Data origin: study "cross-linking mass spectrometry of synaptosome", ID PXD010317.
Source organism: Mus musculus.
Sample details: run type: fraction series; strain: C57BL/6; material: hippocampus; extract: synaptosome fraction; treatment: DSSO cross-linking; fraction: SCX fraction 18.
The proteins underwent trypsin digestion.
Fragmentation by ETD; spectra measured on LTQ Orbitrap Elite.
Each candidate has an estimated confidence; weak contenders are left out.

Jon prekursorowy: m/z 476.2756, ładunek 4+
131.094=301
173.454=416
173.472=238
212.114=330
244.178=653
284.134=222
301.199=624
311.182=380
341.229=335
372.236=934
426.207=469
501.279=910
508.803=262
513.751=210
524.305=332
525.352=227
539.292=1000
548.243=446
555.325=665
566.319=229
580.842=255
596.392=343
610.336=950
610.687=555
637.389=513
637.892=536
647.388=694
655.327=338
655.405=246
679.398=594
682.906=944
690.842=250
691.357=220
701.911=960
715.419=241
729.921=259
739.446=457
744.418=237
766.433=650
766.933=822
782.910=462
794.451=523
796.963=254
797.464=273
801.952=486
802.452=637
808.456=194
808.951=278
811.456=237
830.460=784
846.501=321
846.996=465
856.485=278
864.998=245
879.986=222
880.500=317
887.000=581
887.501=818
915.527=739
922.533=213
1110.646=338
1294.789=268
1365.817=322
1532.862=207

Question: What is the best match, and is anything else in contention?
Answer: GHVDIALARPLIEEAGLK
Match probability: 99%

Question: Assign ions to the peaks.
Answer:
m/z 539.292: c5
m/z 701.911: c13(2+)
m/z 610.336: c6
m/z 682.906: z13(2+)
m/z 372.236: z4
m/z 501.279: z5
m/z 766.933: c14(2+) 13C
m/z 887.501: c17(2+) 13C
m/z 830.460: c16(2+)
m/z 647.388: z12(2+)
m/z 555.325: z10(2+)
m/z 244.178: z2
m/z 766.433: c14(2+)
m/z 802.452: c15(2+) 13C
m/z 301.199: z3
m/z 887.000: c17(2+)
m/z 637.892: c12(2+) 13C
m/z 794.451: c8
m/z 637.389: c12(2+)
m/z 801.952: c15(2+)
m/z 426.207: c4
m/z 846.996: z16(2+) 13C
m/z 739.446: z14(2+)
m/z 311.182: c3
m/z 1110.646: z10+H
m/z 524.305: c10(2+)
m/z 212.114: c2
m/z 1365.817: z13+H
m/z 846.501: z16(2+)
m/z 131.094: z1
m/z 856.485: z8
m/z 797.464: z15(2+) 13C
m/z 580.842: c11(2+)
m/z 796.963: z15(2+)
m/z 744.418: z7+H

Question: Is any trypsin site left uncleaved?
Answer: There are none.

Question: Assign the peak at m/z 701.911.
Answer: m/z 701.911 = c13(2+); the first 13 residues (GHVDIALARPLIE), charge 2+.

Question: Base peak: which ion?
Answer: Peak at m/z 539.292, assigned c5: the first 5 residues (GHVDI), charge 1+.

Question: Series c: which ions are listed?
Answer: c2, c3, c4, c5, c6, c8, c10, c11, c12, c13, c14, c15, c16 and c17.